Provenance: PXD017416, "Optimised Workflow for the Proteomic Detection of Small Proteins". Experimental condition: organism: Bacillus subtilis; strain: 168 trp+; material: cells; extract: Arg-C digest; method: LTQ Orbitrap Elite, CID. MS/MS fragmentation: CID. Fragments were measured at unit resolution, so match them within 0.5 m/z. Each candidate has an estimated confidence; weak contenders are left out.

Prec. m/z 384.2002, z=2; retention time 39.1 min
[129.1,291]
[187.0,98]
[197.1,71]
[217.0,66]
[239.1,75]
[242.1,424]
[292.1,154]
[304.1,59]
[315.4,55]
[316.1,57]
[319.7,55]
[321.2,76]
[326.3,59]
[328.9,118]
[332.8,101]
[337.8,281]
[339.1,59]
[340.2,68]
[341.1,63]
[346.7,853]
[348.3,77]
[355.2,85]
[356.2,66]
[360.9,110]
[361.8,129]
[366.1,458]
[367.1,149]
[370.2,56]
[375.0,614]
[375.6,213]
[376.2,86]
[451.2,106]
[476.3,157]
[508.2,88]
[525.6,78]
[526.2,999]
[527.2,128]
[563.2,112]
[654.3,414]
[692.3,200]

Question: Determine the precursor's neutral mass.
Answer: The neutral mass is 766.386 Da, from (m/z − 1.00728) × 2.

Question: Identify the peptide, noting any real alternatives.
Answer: {"IKFSSEG": "firm"}

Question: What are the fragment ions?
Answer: 292.1 [y3+], 526.2 [y5+], 654.3 [y6+], 242.1 [b2+], 476.3 [b4+], 563.2 [b5+], 692.3 [b6+], 346.7 [b6++], 187.0 [y2-H2O+], 508.2 [y5-H2O+], 375.0 [precursor-H2O++], 527.2 [y5+ M+1]

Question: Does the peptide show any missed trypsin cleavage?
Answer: 1 missed, following K2.

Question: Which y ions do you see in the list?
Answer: y3, y5 and y6.

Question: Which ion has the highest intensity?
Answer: m/z 526.2 is assigned as y5+, that is, the last 5 residues (FSSEG), charge 1+.

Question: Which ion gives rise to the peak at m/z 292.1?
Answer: That peak, m/z 292.1, is y3+: the last 3 residues (SEG), charge 1+.